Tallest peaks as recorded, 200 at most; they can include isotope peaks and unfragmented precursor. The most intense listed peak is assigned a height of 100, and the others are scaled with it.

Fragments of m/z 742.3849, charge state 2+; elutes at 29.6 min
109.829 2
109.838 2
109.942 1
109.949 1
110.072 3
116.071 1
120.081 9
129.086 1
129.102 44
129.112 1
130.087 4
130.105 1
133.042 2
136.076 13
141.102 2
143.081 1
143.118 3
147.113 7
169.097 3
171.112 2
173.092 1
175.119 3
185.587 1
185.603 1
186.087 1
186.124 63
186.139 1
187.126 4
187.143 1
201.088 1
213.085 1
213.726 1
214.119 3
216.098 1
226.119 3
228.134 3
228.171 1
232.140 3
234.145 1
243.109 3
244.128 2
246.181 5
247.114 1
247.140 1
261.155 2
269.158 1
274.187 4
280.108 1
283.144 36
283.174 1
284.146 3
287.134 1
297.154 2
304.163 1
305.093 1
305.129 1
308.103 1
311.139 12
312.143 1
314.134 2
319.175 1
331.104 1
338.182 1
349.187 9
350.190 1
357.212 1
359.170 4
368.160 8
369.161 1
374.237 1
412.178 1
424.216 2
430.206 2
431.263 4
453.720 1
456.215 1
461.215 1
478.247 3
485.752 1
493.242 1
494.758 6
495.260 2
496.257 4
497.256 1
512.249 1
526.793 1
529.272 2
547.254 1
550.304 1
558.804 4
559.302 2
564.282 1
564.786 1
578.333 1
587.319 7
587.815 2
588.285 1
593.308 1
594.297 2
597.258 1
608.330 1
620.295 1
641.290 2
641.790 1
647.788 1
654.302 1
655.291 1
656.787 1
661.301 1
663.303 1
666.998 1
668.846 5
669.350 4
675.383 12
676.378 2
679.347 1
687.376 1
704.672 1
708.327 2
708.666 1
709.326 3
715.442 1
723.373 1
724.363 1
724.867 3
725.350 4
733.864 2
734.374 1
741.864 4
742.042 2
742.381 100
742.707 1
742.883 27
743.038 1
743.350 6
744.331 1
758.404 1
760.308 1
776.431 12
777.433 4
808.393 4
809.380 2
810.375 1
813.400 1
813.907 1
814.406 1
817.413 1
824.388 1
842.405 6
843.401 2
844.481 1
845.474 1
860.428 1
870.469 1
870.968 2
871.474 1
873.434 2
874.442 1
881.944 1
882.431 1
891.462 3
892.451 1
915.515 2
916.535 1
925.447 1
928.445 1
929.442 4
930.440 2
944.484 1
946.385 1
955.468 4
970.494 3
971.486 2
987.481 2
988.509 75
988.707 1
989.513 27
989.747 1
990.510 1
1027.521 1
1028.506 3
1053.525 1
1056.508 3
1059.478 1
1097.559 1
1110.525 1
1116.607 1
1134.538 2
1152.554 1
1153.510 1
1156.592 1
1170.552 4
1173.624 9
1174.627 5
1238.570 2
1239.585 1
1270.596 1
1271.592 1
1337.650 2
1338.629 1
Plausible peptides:
1) FYGKPDTPFGQVK: 0.99
Mods: none
Theoretical neutral mass: 1482.7507 Da
Precursor error: +3.1 ppm
Share of listed intensity explained: 76%
Cleavages seen: 12 of 12
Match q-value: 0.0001
Protein match: ATP synthase subunit f, mitochondrial (PSYICH_LOCUS3112, A0A9P0CMG5)
Observed mass: 1482.755 Da
Residues the ladder does not order: none
Identified fragments: 120.081 = Imm-F; 129.102 = y1-H2O; 130.087 = y1-NH3; 130.105 = y1-H2O M+1; 136.076 = Imm-Y; 147.113 = y1; 186.087 = internal GQ; 186.124 = internal GK; 187.126 = internal GK M+1; 213.085 = internal PD; 228.134 = internal QV; 228.171 = y2-H2O; 246.181 = y2; 283.144 = a2; 283.174 = internal GKP; 284.146 = a2 M+1; 311.139 = b2; 312.143 = b2 M+1; 314.134 = internal PDT; 349.187 = internal YGK; 350.190 = internal YGK M+1; 357.212 = y3-NH3; 368.160 = b3; 369.161 = b3 M+1; 374.237 = y3; 430.206 = internal PFGQ; 431.263 = y4; 453.720 = b8++; 478.247 = b4-H2O; 485.752 = y9-H2O++; 494.758 = y9++; 495.260 = y9++ M+1; 496.257 = b4; 497.256 = b4 M+1; 529.272 = internal PFGQV; 547.254 = b10-NH3++; 558.804 = y10++; 559.302 = y10++ M+1; 578.333 = y5; 587.319 = y11++; 593.308 = b5; 668.846 = y12++; 669.350 = y12++ M+1; 675.383 = y6; 708.327 = b6; 733.864 = parent-NH3++; 742.381 = parent++; 742.883 = parent++ M+1; 776.431 = y7; 777.433 = y7 M+1; 809.380 = b7; 873.434 = y8-H2O; 874.442 = y8-H2O M+1; 891.462 = y8; 970.494 = y9-H2O; 971.486 = y9-NH3; 988.509 = y9; 989.513 = y9 M+1; 990.510 = y9 M+2; 1110.525 = b10; 1116.607 = y10; 1156.592 = y11-NH3; 1173.624 = y11; 1174.627 = y11 M+1; 1238.570 = b11; 1337.650 = b12

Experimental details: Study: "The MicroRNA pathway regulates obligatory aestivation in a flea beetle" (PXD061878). The biological material was derived from Psylliodes chrysocephalus. Recorded for this sample: material: whole body, adult females (pool of 4). The digesting enzyme was trypsin. Instrument: Q Exactive, HCD.